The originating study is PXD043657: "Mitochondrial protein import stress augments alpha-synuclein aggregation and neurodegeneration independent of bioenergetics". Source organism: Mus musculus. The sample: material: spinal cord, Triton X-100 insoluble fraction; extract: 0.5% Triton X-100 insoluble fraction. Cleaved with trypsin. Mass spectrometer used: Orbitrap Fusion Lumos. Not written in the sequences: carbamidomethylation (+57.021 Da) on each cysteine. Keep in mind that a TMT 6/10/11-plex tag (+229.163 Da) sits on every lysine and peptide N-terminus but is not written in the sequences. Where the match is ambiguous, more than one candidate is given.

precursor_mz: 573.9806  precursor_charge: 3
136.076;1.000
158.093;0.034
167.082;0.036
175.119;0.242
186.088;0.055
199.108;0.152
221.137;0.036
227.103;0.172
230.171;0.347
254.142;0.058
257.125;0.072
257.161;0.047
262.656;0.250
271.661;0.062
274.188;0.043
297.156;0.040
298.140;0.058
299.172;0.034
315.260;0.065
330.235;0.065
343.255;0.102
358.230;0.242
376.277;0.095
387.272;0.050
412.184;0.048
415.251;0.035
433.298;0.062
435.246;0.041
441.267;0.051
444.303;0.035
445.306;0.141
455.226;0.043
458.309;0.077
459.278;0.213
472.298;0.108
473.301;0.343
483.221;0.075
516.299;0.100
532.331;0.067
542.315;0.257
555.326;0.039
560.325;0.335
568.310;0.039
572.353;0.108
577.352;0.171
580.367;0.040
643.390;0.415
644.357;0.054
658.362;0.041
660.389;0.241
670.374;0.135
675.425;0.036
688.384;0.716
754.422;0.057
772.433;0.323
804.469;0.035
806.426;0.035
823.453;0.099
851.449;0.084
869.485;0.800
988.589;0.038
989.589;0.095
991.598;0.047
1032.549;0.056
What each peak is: 175.12 is y1; 274.19 is y2; 387.27 is y3; 458.31 is y4; 572.35 is y5; 643.39 is y6; 772.43 is y7; 869.49 is y8; 435.25 is y8²⁺; 1032.55 is y9; 358.23 is b1; 459.28 is b2; 560.33 is b3; 688.38 is b4; 851.45 is b5; 158.09 is y1-NH3; 257.16 is y2-NH3; 555.33 is y5-NH3; 754.42 is y7-H2O; 441.27 is b2-H2O; 542.32 is b3-H2O; 670.37 is b4-H2O; 330.24 is a1; 532.33 is a3; 660.39 is a4; 823.45 is a5; 568.31 is parent-NH3³⁺; 186.09 is internal AN; 199.11 is internal PE-CO; 227.10 is internal PE; 257.13 is internal ANA; 298.14 is internal PEA; 299.17 is internal NAL; 412.18 is internal PEAN; 483.22 is internal PEANA; 136.08 is imm. Y; 230.17 is tag ion
Candidate: QTTQYPEANALVR
Chance of being right: 99%
Mods: only the fixed ones
Error: +2.6 ppm